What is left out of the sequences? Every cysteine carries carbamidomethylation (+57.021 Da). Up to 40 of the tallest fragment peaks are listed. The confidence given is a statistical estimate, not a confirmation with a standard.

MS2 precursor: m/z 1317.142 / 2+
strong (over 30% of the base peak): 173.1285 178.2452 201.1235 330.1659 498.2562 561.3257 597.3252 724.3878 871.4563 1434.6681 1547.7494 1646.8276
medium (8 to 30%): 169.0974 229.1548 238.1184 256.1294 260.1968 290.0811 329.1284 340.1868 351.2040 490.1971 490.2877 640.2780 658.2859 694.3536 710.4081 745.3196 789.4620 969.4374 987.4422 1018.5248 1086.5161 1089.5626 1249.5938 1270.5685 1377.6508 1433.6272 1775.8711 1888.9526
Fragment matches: y2 = 260.1968, y4 = 490.2877, y5 = 561.3257, y6 = 724.3878, y7 = 871.4563, y8 = 1018.5248, y9 = 1089.5626, y10 = 1249.5938, y11 = 1377.6508, y12 = 1434.6681, y13 = 1547.7494, y14 = 1646.8276, y15 = 1775.8711, y16 = 1888.9526, b2 = 201.1235, b3 = 330.1659, b4 = 490.1971, b6 = 658.2859, b7 = 745.3196, b9 = 987.4422, b10 = 1086.5161, b6-H2O = 640.2780, b9-H2O = 969.4374, a2 = 173.1285, internal PA = 169.0974, internal PAS-H2O = 238.1184, internal PAS = 256.1294, internal EC = 290.0811, internal CPA = 329.1284, internal PASLE = 498.2562, internal PASLEV = 597.3252
Candidates, best first: {"SIECPASLEVIGQCAFFYATELK": "99%"}
Modified residues: only the fixed ones
Explained intensity: 83%
Bond coverage: 18 of 22
Observed mass: 2632.269 Da

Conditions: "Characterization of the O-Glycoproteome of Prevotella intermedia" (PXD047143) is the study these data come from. Sampled organism(s): Prevotella intermedia ATCC 25611 = DSM 20706. Recorded for this sample: strain: ATCC 25611. Digestion was done with trypsin. Data acquired on Orbitrap Fusion Lumos.